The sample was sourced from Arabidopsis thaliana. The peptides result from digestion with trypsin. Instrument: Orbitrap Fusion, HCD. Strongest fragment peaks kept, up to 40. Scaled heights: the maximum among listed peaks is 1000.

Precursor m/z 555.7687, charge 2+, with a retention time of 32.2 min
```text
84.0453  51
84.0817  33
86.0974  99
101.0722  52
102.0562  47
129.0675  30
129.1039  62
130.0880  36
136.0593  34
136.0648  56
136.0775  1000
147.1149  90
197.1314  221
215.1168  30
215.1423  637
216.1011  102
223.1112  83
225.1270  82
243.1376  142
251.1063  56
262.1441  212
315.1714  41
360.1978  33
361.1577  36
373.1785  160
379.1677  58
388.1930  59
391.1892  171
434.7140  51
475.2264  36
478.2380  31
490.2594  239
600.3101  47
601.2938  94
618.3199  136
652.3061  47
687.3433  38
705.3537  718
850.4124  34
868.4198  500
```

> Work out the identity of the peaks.
84.05 imm. E-18 | 84.08 imm. K-17 | 86.10 imm. L/I | 101.07 imm. Q | 102.06 a1 | 129.10 y1-18 | 130.09 y1-17 | 136.08 imm. Y | 147.11 y1 | 215.14 a2 | 216.10 internal-SQ | 223.11 internal-YS-28 | 225.13 b2-18 | 243.14 b2 | 251.11 internal-YS | 262.14 y2 | 315.17 internal-SQV | 361.16 internal-YSQ-18 | 373.18 y3-18 | 379.17 internal-YSQ | 388.19 b3-18 | 391.19 y3 | 434.71 y7^2 | 475.23 b4-18 | 478.24 internal-YSQV | 490.26 y4 | 600.31 y5-18 | 601.29 y5-17 | 618.32 y5 | 687.34 y6-18 | 705.35 y6 | 850.41 y7-18 | 868.42 y7

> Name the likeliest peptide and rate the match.
* ELYSQVEDK | 99%

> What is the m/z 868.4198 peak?
m/z 868.4198, ion y7, the last 7 residues (YSQVEDK), charge 1+.

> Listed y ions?
y1, y2, y3, y4, y5, y6 and y7.

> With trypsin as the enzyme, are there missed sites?
None.